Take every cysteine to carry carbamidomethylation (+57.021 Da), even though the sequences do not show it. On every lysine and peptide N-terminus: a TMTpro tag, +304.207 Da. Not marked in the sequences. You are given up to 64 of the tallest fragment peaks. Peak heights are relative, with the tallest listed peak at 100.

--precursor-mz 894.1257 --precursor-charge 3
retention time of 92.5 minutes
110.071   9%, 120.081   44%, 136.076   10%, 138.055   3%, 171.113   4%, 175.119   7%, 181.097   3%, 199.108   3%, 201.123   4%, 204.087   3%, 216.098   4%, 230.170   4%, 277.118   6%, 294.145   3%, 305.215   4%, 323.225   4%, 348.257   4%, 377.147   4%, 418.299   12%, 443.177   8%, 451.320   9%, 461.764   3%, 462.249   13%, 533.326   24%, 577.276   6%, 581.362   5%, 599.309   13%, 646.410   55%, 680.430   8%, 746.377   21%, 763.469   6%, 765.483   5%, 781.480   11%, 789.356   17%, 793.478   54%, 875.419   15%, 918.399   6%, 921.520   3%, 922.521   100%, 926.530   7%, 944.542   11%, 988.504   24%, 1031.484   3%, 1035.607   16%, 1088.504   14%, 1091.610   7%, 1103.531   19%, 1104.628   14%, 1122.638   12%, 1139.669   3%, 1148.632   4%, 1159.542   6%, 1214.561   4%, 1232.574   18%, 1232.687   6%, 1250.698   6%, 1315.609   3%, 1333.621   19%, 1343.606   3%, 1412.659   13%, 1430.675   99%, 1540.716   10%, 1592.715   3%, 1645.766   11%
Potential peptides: {"LDLFEISQPTEDLEFHGVMR": 0.99}
PTMs: only the fixed ones
Calculated mass: 2679.3539 Da
Share of listed intensity explained: 80%
Backbone bonds with an ion: 17 of 19
Species: Rattus norvegicus
Order taken from the database: G17-M19
Peak annotations:
b_5: 922.521
y_12: 1430.675
b_3: 646.410
b_4: 793.478
imm. F: 120.081
y_8: 988.504
b_2: 533.326
y_6: 746.377
y_9: 1103.531
y_11: 1333.621
y_10: 1232.574
b_6: 1035.607
y_7: 875.419
b_7-H2O: 1104.628
y_12-H2O: 1412.659
y_4: 462.249
y_5: 599.309
b_1: 418.299
b_7: 1122.638
y_14: 1645.766
y_13-H2O: 1540.716
imm. H: 110.071
internal-PTED: 443.177
y_1: 175.119
internal-FE: 277.118
b_8: 1250.698
b_8-H2O: 1232.687
a_4: 765.483
cleaved tag: 305.215
internal-PT-CO: 171.113
y_10-H2O: 1214.561
internal-IS: 201.123
internal-SQ: 216.098
y_11-H2O: 1315.609
internal-PT: 199.108
internal-PT-H2O: 181.097

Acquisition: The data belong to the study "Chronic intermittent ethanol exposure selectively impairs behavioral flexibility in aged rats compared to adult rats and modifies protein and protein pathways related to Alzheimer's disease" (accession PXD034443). The sample analysed here came from Rattus norvegicus. Protease for the digest: trypsin. Which instrument? Q Exactive HF.